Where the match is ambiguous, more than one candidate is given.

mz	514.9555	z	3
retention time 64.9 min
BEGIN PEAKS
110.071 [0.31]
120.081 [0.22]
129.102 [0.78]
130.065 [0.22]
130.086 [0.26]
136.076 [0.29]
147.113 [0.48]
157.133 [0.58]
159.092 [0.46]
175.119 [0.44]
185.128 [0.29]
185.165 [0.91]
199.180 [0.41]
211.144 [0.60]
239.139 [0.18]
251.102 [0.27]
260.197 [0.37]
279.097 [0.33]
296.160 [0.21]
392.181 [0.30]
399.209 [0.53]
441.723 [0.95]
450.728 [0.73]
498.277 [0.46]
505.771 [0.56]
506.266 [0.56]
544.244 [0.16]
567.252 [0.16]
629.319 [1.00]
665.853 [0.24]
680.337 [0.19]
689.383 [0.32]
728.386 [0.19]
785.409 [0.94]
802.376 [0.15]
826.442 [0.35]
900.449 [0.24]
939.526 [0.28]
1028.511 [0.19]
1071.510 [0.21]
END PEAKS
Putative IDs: {"VIDYILHGKEDIK": "99%"}
Precursor error: -0.4 ppm
Bonds covered: 6 of 12
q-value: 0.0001
Observed mass: 1541.845 Da
Peak annotations:
- H immonium, 110.071
- y1-H2O, 129.102
- y1-NH3, 130.086
- Y immonium, 136.076
- y1, 147.113
- a2, 185.165
- y2, 260.197
- internal IDY, 392.181
- y11^2, 665.853
- y6, 689.383
- y7, 826.442
- y8, 939.526
Another precursor seems to contribute: LAQSNGWGVMVSHR (3+), giving y1 175.119, b2 185.128, y3 399.209, y4 498.277, y5 629.319, y6 728.386, y7 785.409, y9 1028.511

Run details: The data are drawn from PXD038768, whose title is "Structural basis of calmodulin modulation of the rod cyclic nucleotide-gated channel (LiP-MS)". Source organism: Bos taurus. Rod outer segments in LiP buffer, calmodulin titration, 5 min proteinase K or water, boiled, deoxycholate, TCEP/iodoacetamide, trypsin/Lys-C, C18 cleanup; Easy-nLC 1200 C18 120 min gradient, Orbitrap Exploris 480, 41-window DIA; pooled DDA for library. Conditions of this sample: material: rod outer segment membranes. The digesting enzyme was trypsin. Instrument = Orbitrap Exploris 480; fragmentation = HCD.